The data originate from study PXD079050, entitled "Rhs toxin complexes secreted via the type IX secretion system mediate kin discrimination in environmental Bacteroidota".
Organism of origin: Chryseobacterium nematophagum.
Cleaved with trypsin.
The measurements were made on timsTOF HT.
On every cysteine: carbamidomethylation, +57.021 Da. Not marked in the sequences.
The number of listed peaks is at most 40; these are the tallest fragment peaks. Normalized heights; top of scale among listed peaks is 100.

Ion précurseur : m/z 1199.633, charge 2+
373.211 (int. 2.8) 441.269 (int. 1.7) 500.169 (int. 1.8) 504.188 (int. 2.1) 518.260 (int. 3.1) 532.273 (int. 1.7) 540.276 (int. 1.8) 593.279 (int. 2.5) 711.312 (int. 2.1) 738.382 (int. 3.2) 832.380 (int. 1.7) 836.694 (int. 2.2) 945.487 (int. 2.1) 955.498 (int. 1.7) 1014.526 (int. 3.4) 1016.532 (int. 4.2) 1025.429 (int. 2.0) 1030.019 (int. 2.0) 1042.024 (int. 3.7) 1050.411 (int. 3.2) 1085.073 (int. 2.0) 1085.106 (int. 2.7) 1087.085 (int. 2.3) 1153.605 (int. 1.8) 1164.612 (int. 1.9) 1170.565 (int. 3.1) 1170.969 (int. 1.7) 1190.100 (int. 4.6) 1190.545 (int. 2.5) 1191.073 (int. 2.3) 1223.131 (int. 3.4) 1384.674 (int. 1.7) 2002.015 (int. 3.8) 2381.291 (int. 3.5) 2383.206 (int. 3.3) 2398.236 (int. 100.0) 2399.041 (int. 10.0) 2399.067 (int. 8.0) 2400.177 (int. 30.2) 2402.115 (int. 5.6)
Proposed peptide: LGTTPANTFIFPNLESANLSYK
Assignment confidence: uncertain
Interpreted peaks:
b4 373.211
b10 1016.532
b19 2002.015
b8-H2O 738.382
parent 2398.236